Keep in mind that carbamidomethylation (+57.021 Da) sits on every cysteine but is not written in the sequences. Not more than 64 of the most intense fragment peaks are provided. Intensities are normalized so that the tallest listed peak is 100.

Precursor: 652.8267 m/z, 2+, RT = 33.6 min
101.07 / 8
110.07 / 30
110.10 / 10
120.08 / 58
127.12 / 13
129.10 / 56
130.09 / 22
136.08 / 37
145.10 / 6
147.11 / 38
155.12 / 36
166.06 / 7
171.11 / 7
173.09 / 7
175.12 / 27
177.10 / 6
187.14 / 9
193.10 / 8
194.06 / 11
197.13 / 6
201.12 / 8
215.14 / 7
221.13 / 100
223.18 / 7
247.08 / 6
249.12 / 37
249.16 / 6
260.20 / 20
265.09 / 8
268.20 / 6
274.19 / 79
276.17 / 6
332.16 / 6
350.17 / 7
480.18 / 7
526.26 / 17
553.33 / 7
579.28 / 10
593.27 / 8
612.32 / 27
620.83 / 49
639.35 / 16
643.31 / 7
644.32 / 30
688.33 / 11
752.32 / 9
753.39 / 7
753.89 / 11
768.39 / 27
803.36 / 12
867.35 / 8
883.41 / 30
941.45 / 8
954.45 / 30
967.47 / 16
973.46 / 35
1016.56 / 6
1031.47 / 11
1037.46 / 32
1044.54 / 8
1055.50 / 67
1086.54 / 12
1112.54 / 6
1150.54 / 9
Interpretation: [Delta:H(2)C(2)]-KLGLDTDM[Oxidation]DVR (70%); else anything else (30%)
Measured neutral mass: 1303.639 Da
Identified fragments: 127.12 a1, 155.12 b1, 175.12 y1, 268.20 b2, 274.19 y2, 553.33 b5, 620.83 precursor-CH4SO++, 644.32 precursor-NH3++, 688.33 y6-CH4SO, 752.32 y6, 803.36 y7-CH4SO, 867.35 y7, 967.47 b9-CH4SO, 973.46 y9-CH4SO, 1031.47 b9, 1037.46 y9, 1086.54 y10-CH4SO, 1112.54 b10-H2O, 1150.54 y10

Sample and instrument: The material is from Prevotella intermedia ATCC 25611 = DSM 20706. Experimental condition: strain: ATCC 25611; medium: brain-heart infusion and tryptic soy broth with hemin, vitamin K and cysteine; time: 24 h growth. Proteolytic enzyme: trypsin. Spectrometer: Orbitrap Fusion Lumos.